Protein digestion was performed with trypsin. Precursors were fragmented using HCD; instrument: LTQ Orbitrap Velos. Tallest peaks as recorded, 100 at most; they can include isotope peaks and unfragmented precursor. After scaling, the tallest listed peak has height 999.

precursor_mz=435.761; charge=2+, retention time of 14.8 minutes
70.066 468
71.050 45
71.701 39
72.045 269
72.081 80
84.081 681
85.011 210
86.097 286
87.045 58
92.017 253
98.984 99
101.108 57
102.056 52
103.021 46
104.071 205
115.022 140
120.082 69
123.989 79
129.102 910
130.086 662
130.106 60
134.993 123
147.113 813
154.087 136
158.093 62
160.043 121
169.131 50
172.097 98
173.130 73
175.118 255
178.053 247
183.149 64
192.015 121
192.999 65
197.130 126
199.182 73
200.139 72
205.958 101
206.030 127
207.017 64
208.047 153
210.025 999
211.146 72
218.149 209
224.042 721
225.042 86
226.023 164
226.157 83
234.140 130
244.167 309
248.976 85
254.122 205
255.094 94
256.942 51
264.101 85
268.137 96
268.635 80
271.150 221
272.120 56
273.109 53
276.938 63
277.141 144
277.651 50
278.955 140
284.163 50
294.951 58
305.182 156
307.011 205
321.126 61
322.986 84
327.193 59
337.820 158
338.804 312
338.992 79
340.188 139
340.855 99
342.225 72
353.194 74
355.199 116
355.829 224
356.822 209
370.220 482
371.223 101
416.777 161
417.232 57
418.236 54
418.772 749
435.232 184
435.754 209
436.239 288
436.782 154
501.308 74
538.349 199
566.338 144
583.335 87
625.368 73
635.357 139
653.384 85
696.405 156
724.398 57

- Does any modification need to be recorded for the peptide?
  No modification to report.

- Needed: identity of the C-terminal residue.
  Lysine, K.

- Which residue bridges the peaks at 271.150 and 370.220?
  Spacing 99.070 -> valine (V), residue mass 99.068.

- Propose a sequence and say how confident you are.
  NRVPVSAK - 98%

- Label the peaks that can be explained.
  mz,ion
129.102,y1-H2O
147.113,y1
84.081,Imm-K-NH3
130.086,y1-NH3
370.220,b3
70.066,Imm-P
271.150,b2
218.149,y2
254.122,b2-NH3
538.349,a5
305.182,y3
566.338,b5
635.357,b6-H2O
234.140,b4^2
355.199,internal-PVSA
371.223,b3 iso1
583.335,y6-NH3
653.384,b6
72.081,Imm-V
353.194,b3-NH3
501.308,y5
200.139,y2-H2O
342.225,a3
130.106,y1-H2O iso1
327.193,b6^2
724.398,b7
101.108,Imm-K
284.163,internal-PVS

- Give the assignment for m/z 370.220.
  The ion at m/z 370.220 is b3, corresponding to the first 3 residues (NRV), charge 1+.